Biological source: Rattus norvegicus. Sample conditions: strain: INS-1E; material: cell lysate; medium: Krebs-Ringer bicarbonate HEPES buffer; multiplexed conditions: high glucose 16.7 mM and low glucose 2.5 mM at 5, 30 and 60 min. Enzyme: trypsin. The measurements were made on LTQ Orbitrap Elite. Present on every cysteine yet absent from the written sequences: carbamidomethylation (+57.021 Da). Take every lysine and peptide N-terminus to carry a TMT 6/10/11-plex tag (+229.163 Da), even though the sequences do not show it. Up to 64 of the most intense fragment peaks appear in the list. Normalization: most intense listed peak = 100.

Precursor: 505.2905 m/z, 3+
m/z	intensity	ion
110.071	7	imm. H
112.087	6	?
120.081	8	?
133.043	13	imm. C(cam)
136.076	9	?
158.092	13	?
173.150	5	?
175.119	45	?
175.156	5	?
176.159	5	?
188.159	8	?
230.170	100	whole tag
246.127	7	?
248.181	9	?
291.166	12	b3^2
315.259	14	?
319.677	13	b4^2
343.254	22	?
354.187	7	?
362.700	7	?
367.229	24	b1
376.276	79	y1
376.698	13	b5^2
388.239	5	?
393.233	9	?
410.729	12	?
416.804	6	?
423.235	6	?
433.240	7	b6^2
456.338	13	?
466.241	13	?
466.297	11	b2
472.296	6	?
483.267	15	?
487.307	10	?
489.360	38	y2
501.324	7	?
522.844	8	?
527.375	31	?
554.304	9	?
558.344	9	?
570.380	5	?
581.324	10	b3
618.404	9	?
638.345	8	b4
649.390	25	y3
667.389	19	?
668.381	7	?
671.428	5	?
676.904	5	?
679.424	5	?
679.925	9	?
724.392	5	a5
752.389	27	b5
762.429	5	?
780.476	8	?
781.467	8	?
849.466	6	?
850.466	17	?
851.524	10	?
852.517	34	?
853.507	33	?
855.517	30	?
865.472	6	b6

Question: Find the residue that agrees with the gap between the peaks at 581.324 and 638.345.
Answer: Gap 57.021: glycine (G), residue mass 57.021.

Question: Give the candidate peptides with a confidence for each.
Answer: HVDGNLCIK
Confidence in the match: very high